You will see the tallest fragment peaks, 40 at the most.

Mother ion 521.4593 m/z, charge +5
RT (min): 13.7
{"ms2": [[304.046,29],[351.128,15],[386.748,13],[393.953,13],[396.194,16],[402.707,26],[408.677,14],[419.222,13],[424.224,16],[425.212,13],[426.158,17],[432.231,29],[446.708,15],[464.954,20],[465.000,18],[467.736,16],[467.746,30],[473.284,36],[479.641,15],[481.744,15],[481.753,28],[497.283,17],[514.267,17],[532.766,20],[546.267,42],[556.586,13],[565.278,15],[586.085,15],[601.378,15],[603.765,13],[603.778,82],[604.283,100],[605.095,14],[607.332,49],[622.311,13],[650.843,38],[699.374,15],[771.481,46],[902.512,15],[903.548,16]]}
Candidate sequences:
1. RERFSQSAEDPSSSHMGIKIRAGG 90%
Modifications: none
Formula: C107H175N37O37S
Theoretical neutral mass: 2602.2670 Da
Cleavages seen: 10 of 23
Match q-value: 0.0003
Protein match: Seminal vesicle secretory protein 5 (Svs5, P30933)
Residues: 23-46
Protein's organism: Mus musculus
Ion assignments: 473.284 is y5 | 601.378 is y6 | 771.481 is y8 | 902.512 is y9 | 607.332 is y12++ | 650.843 is y13++ | 699.374 is y14++ | 402.707 is b6++ | 481.744 is b8++ | 546.267 is b9++ | 603.778 is b10++ | 604.283 is b10++ isotope

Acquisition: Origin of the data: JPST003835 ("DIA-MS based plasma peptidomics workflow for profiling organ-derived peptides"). Sample organism: Mus musculus. The sample: material: muscle; extract: endogenous peptide extract. Protease treatment was omitted before the peptides were measured. The spectra were recorded on timsTOF HT.